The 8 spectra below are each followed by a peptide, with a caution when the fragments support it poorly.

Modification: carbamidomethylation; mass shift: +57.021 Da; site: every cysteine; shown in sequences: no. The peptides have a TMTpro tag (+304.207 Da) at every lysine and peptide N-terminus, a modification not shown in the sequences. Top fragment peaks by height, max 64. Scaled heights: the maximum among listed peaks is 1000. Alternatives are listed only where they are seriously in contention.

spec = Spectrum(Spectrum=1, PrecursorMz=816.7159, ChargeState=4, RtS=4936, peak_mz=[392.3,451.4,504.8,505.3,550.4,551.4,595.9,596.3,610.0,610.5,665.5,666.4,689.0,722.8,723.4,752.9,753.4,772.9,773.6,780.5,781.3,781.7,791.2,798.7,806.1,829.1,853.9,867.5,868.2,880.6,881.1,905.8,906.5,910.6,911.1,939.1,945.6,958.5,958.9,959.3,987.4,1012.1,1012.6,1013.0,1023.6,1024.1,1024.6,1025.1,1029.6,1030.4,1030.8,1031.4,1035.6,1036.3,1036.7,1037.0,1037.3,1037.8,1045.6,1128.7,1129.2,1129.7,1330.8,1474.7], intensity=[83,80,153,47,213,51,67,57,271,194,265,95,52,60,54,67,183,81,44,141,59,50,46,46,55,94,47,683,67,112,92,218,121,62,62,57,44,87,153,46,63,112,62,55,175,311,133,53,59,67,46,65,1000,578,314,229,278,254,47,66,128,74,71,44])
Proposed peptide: SPSKPLPEVTDEYKN[Deamidated]DVK (strong)
Ion assignments:
392.3 → b1
451.4 → y1
504.8 → b4^2
550.4 → y2
551.4 → y2+i
610.0 → b6^2
665.5 → y3
666.4 → y3+i
772.9 → b9^2
780.5 → y4
781.3 → y4+i
829.1 → b14^3
867.5 → b15^3
880.6 → b11^2
905.8 → b16^3
910.6 → y10^2
958.5 → y17^3
1023.6 → y12^2
1128.7 → y14^2

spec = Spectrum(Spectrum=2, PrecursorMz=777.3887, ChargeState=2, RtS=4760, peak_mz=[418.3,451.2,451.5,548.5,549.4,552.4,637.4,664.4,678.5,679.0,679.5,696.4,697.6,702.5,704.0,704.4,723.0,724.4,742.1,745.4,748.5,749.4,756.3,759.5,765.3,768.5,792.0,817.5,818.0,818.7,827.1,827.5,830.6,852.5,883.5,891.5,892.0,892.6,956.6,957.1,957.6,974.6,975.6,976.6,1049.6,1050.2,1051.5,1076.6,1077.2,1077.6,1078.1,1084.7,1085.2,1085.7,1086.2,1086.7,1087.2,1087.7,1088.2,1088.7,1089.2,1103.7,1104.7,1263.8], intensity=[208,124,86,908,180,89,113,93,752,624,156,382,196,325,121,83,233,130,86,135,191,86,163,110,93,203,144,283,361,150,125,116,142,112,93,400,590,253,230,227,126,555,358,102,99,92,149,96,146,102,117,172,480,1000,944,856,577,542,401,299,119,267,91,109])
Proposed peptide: GNLLQCICTGN (strong)
Ion assignments:
451.2 → y4
702.5 → b4
724.4 → y6
768.5 → precursor-H2O^2
830.6 → b5
852.5 → y7
1085.7 → b7-H2O
1103.7 → b7
1104.7 → b7+i
1263.8 → b8

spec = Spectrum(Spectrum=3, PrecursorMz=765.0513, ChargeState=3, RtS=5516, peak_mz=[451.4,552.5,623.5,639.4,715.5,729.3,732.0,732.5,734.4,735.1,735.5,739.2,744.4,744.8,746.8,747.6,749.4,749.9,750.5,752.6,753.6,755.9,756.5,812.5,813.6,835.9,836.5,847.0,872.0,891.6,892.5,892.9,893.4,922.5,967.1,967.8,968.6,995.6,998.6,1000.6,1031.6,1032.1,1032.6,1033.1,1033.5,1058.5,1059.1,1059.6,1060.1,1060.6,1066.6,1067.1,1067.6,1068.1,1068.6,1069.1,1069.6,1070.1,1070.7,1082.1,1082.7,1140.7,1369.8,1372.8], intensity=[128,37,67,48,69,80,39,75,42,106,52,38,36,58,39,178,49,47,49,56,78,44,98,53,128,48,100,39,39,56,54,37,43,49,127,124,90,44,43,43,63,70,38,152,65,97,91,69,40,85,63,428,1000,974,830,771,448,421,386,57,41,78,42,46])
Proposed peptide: GFGFVCFSSPEEATK with a sodium ion in place of a proton (+21.982 Da); the site is not settled (weak)
Ion assignments:
451.4 → y1
552.5 → y2
623.5 → y3
734.4 → y4-H2O
752.6 → y4
812.5 → b5
835.9 → b12^2
892.9 → y13^2
1000.6 → y6

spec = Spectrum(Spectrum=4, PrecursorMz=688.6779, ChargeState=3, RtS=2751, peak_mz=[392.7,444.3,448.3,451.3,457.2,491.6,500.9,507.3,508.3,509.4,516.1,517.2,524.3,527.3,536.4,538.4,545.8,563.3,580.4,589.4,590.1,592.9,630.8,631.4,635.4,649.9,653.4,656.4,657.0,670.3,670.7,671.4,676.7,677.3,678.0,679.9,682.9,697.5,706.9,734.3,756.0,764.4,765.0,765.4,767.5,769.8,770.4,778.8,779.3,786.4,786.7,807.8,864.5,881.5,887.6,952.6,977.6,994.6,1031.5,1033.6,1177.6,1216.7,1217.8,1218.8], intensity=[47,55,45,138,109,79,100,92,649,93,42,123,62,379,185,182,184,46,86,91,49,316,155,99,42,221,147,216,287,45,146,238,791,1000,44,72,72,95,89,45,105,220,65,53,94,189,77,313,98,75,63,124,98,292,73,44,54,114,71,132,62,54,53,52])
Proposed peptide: GSGGGGGGGGQGSTN[Deamidated]YGK (very strong)
Ion assignments:
451.3 → y1
508.3 → y2
509.4 → y2+i
517.2 → b11^2
545.8 → b12^2
563.3 → b4
580.4 → y8^2 or b13-H2O^2
589.4 → b13^2
630.8 → b14-H2O^2
653.4 → y3-H2O
657.0 → y11-H2O^2
671.4 → y3
677.3 → b6
697.5 → b15^2
734.3 → b7
769.8 → b16-H2O^2
778.8 → b16^2
786.4 → y4
887.6 → y5
1031.5 → y7
1033.6 → b11
1177.6 → b13
1216.7 → y9

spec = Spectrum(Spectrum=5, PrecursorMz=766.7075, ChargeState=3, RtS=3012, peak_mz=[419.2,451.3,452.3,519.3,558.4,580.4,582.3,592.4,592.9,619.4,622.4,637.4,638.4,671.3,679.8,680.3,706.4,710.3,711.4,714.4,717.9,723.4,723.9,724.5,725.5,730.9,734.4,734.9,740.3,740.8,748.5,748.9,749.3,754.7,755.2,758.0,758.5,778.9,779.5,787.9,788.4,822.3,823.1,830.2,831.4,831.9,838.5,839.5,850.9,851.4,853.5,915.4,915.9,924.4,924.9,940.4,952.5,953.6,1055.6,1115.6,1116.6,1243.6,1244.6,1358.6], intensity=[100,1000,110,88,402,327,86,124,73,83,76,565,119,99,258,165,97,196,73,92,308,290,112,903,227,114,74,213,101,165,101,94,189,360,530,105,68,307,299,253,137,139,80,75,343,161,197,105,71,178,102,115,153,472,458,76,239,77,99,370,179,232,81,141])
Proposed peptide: NYQQNYQN[Deamidated]SESGEK (very strong)
Ion assignments:
419.2 → b1
451.3 → y1
452.3 → y1+i
519.3 → y7-H2O^2
558.4 → b6^2
580.4 → y2
582.3 → b2
592.4 → y8^2
619.4 → y3-H2O
622.4 → b7^2
637.4 → y3
638.4 → y3+i
679.8 → b8^2
706.4 → y4-H2O
710.3 → b3
711.4 → b3+i
714.4 → b9-H2O^2
723.4 → b9^2
724.5 → y4
725.5 → y4+i
730.9 → y10^2
778.9 → b10-H2O^2
787.9 → b10^2
831.4 → b11^2
838.5 → b4
839.5 → b4+i
850.9 → b12-H2O^2
853.5 → y5
915.4 → b13-H2O^2
924.4 → b13^2
952.5 → b5
953.6 → b5+i
1055.6 → y7
1115.6 → b6
1116.6 → b6+i
1243.6 → b7
1244.6 → b7+i
1358.6 → b8

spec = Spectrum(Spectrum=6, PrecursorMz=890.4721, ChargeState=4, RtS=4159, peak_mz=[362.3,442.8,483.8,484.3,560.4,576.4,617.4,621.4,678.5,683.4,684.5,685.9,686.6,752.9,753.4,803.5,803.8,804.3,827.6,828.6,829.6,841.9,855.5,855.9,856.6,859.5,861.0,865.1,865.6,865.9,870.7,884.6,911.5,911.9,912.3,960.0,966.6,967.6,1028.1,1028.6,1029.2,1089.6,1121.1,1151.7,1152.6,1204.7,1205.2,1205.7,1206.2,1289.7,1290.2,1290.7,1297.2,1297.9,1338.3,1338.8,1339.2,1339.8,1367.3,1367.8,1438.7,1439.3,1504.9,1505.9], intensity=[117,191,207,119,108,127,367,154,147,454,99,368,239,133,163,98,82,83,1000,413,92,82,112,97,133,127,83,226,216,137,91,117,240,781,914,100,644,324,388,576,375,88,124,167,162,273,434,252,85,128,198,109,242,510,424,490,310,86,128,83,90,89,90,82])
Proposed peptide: GPTGPIGPP[Oxidation]GPAGQP[Oxidation]GDKGEGGAP[Oxidation]GLP[Oxidation]GIAGPR (very weak)
Ion assignments:
362.3 → b1
483.8 → y10^2
560.4 → b3
576.4 → y13^2 or b10^2
617.4 → b4
683.4 → y7
684.5 → y7+i
685.9 → y19^3
827.6 → b6
828.6 → b6+i
856.6 → a7
884.6 → b7
911.9 → y27^3
966.6 → y10
967.6 → y10+i
1028.1 → y19^2
1151.7 → y13 or b10
1204.7 → y23^2 or b20^2
1289.7 → y25^2
1297.2 → b23^2
1338.3 → y26^2
1438.7 → b26^2
1504.9 → b14
1505.9 → b14+i

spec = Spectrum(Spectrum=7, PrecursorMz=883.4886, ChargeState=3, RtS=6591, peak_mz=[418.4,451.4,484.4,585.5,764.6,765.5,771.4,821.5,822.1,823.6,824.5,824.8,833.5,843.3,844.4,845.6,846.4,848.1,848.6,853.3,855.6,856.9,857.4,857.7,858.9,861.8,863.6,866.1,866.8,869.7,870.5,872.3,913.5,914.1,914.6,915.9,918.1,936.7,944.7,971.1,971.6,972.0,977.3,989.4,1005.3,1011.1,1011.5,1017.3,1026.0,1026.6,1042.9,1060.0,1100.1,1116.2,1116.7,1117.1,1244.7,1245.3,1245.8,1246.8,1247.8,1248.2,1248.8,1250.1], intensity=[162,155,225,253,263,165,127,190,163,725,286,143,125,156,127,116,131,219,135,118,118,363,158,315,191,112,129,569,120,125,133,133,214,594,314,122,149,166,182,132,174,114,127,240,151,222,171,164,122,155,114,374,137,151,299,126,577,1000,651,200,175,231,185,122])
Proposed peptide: IIGLDQVAGMSETALPGAFK plus a sodium ion in place of a proton (+21.982 Da), site not determined (weak)
Ion assignments:
418.4 → b1
451.4 → y1
821.5 → b13^2
823.6 → y5
824.5 → y5+i
853.3 → y14^2
856.9 → b14^2
913.5 → b15^2
936.7 → y6
944.7 → b6
1026.0 → b18^2
1060.0 → y18^2
1116.2 → y19^2

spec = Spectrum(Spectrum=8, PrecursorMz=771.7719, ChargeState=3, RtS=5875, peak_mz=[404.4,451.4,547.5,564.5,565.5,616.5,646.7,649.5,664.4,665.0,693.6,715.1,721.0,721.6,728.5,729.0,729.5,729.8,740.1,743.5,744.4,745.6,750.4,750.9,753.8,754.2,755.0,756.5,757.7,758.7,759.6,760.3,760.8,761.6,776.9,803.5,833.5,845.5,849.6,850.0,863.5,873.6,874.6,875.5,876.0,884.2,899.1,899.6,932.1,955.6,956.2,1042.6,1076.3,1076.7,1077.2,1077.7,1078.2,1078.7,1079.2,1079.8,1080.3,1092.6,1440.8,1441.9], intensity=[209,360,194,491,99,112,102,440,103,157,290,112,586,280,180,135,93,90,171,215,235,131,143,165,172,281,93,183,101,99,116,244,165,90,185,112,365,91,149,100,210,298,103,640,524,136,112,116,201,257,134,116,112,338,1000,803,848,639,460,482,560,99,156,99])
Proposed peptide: VLVSGLPPSGSWQDLK + a sodium ion in place of a proton (+21.982 Da) (site open) (weak)
Ion assignments:
404.4 → b1
451.4 → y1
547.5 → y2-NH3
564.5 → y2
565.5 → y2+i
616.5 → b3
721.0 → y10^2
849.6 → y13^2
873.6 → b6
874.6 → b6+i
875.5 → b14^2
899.1 → y14^2
932.1 → b15^2
955.6 → y15^2
1440.8 → y10
1441.9 → y10+i

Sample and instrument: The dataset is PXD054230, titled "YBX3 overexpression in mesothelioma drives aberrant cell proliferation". The sample was prepared from Homo sapiens. Sample conditions: material: cultured cells; extract: OOPS interface (RNA-bound proteins); mixed conditions: mesothelioma patient-derived cell lines 7T, 8T, 13T and healthy primary control cells. Peptides were generated by digestion with trypsin. Fragmentation was carried out by CID, with Orbitrap Fusion Lumos as the instrument. Fragment tolerance: 0.5 m/z.